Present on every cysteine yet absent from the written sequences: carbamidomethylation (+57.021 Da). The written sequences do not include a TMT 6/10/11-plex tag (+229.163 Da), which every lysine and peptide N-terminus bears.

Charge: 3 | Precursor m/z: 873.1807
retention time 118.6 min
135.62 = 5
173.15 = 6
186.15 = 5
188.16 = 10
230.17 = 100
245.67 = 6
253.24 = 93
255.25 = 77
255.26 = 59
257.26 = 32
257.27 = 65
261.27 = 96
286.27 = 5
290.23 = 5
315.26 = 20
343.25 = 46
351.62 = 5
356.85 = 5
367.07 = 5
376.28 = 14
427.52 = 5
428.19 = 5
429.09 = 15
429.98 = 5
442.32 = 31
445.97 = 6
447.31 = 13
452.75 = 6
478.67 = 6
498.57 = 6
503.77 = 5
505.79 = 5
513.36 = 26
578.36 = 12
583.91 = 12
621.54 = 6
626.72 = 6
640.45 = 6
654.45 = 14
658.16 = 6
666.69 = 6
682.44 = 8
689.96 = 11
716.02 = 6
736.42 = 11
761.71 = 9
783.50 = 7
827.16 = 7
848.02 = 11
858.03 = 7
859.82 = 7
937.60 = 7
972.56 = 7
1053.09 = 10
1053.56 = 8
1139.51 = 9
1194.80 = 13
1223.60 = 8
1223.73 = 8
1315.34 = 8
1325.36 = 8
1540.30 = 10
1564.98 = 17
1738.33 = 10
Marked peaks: 230.17 -> cleaved tag; 315.26 -> a1; 343.25 -> b1; 376.28 -> y1; 442.32 -> b2; 447.31 -> y2; 513.36 -> b3; 578.36 -> y3; 654.45 -> b9^2+; 682.44 -> internal PGKGI; 689.96 -> b10^2+; 736.42 -> y5; 1053.09 -> y17^2+; 1053.56 -> y8; 1194.80 -> b8; 1564.98 -> b12
Leading candidate: IVAPGKGILAADESTGTMAK (very high)
Precursor mass error: +2.8 ppm
Explained intensity: 33%
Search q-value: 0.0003
Precursor neutral mass: 2616.520 Da
Order taken from the database: P4-I8, A11-D12, E13-T15, G16-T17

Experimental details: The sample was sourced from Cyprinodon variegatus. The sample: run type: fraction series; material: liver; sex: male; TMT mix: 5 ethinyl estradiol 100 ng/L pools and 5 solvent control (DMSO) pools; time: 7 days exposure. The protein sample was treated with trypsin for digestion. Mass spectrometer used: LTQ Orbitrap Elite.